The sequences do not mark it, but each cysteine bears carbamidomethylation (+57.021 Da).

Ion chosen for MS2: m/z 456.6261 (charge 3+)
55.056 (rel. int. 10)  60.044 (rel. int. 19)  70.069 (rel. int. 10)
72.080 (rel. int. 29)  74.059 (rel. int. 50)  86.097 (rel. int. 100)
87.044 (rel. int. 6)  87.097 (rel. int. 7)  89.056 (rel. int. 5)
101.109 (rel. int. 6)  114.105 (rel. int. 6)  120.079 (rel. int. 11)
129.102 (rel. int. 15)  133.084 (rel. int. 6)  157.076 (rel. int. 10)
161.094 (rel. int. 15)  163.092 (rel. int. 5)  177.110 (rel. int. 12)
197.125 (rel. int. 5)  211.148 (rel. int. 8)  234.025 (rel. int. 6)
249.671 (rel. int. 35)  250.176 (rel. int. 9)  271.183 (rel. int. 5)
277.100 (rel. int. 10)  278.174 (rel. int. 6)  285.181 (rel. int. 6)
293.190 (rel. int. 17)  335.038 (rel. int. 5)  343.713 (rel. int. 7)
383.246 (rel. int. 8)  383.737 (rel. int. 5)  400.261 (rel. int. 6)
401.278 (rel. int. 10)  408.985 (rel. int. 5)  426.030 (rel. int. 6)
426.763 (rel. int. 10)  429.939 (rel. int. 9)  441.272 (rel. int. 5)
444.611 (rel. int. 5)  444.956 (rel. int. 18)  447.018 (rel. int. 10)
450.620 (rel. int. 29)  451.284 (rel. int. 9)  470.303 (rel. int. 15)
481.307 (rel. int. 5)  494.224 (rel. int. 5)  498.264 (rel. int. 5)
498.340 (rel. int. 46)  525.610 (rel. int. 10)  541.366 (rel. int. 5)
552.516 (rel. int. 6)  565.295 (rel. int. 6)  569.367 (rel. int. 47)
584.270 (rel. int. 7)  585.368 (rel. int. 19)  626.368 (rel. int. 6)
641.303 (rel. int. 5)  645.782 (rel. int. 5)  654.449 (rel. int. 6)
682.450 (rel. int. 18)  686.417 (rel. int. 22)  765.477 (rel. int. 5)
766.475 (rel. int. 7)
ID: KIDLVITSPLLR
Confidence: 0.90
Share of listed intensity explained: 62%
Backbone bonds with an ion: 5 of 11
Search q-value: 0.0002
Source protein: Phosphoglycerate mutase-like protein 1 (L484_025537, W9SDF5)
Location: 125-136
Neutral mass: 1366.856 Da
Order taken from the database: K1-L4, P9-R12
Interpreted peaks:
55.056 (rel. int. 10) [?]  60.044 (rel. int. 19) [Imm-S]  70.069 (rel. int. 10) [?]
72.080 (rel. int. 29) [Imm-V]  74.059 (rel. int. 50) [Imm-T]  86.097 (rel. int. 100) [Imm-L/I]
87.044 (rel. int. 6) [?]  87.097 (rel. int. 7) [?]  89.056 (rel. int. 5) [?]
101.109 (rel. int. 6) [?]  114.105 (rel. int. 6) [?]  120.079 (rel. int. 11) [?]
129.102 (rel. int. 15) [?]  133.084 (rel. int. 6) [?]  157.076 (rel. int. 10) [?]
161.094 (rel. int. 15) [?]  163.092 (rel. int. 5) [?]  177.110 (rel. int. 12) [?]
197.125 (rel. int. 5) [?]  211.148 (rel. int. 8) [?]  234.025 (rel. int. 6) [?]
249.671 (rel. int. 35) [y4^2]  250.176 (rel. int. 9) [?]  271.183 (rel. int. 5) [?]
277.100 (rel. int. 10) [?]  278.174 (rel. int. 6) [?]  285.181 (rel. int. 6) [b5^2]
293.190 (rel. int. 17) [y5^2]  335.038 (rel. int. 5) [?]  343.713 (rel. int. 7) [y6^2]
383.246 (rel. int. 8) [b7-18^2]  383.737 (rel. int. 5) [b7-17^2]  400.261 (rel. int. 6) [y7^2]
401.278 (rel. int. 10) [?]  408.985 (rel. int. 5) [?]  426.030 (rel. int. 6) [?]
426.763 (rel. int. 10) [b8-18^2]  429.939 (rel. int. 9) [?]  441.272 (rel. int. 5) [y8-17^2]
444.611 (rel. int. 5) [?]  444.956 (rel. int. 18) [?]  447.018 (rel. int. 10) [?]
450.620 (rel. int. 29) [parent-18^3]  451.284 (rel. int. 9) [?]  470.303 (rel. int. 15) [b4]
481.307 (rel. int. 5) [y4-17]  494.224 (rel. int. 5) [?]  498.264 (rel. int. 5) [?]
498.340 (rel. int. 46) [y4]  525.610 (rel. int. 10) [?]  541.366 (rel. int. 5) [?]
552.516 (rel. int. 6) [?]  565.295 (rel. int. 6) [?]  569.367 (rel. int. 47) [b5]
584.270 (rel. int. 7) [?]  585.368 (rel. int. 19) [y5]  626.368 (rel. int. 6) [?]
641.303 (rel. int. 5) [?]  645.782 (rel. int. 5) [?]  654.449 (rel. int. 6) [?]
682.450 (rel. int. 18) [b6]  686.417 (rel. int. 22) [y6]  765.477 (rel. int. 5) [b7-18]
766.475 (rel. int. 7) [b7-17]

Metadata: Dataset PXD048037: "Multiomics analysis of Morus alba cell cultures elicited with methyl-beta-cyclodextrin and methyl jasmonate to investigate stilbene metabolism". The sample was prepared from Morus alba. Sample details: material: suspension culture cells; extract: total protein, phenol extraction, tryptic digest; time: 72 h. Digest: trypsin. Mass spectrometer: 6550 iFunnel Q-TOF LC/MS. Fragmentation method: CID.